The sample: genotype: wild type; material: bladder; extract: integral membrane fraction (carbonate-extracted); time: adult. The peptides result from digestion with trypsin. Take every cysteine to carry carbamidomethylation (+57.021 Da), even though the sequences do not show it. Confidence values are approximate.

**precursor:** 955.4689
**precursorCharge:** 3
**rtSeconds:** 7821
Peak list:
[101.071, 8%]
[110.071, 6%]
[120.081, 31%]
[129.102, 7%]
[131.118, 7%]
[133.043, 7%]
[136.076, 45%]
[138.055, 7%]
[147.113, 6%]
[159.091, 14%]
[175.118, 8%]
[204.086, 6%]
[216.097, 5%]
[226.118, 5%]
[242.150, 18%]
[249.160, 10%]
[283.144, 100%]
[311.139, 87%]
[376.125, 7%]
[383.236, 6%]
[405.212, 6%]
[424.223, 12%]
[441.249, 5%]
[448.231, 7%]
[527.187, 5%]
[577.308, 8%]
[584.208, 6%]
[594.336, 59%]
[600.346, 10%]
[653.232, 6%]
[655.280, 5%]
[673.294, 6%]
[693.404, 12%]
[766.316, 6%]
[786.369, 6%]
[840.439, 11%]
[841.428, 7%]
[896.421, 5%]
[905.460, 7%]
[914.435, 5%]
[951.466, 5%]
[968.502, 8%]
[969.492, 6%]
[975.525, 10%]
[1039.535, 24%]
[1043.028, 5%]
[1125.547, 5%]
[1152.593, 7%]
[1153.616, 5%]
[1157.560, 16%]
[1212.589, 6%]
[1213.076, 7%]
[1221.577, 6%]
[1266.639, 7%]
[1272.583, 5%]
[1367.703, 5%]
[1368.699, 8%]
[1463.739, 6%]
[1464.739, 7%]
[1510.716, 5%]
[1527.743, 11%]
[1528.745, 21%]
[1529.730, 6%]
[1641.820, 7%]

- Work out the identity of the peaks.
  y1 +K at 147.113, y3 +HV at 383.236, y5 +PN at 594.336, y6 +V at 693.404, y7 +M[Oxidation] at 840.439, y8 +Q at 968.502, y9 +A at 1039.535, y12 +TNI at 1367.703, y13 +C at 1527.743, b2 +FY at 311.139, b3 +I at 424.223, y1-H2O at 129.102, y5-NH3 at 577.308, y8-NH3 at 951.466, y13-CH4SO at 1463.739, y13-NH3 at 1510.716, a2 at 283.144, internal-TN at 216.097, internal-IQ at 242.150, internal-YIQ at 405.212, internal-VPNH at 448.231, immonium Q at 101.071, immonium H at 110.071, immonium F at 120.081, immonium C(cam) at 133.043, immonium Y at 136.076, immonium W at 159.091, y12 isotope at 1368.699, y13-CH4SO isotope at 1464.739

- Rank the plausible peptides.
  FYIQGGDWGSLICTNIAQM[Oxidation]VPNHVK (0.99)

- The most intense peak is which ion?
  m/z 283.144 = a2; the first 2 residues (FY), charge 1+, minus CO.

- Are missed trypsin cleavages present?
  None.

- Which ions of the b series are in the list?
  b2 and b3.

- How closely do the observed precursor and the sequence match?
  Against the calculated m/z of 955.4668, the error is +2.2 ppm.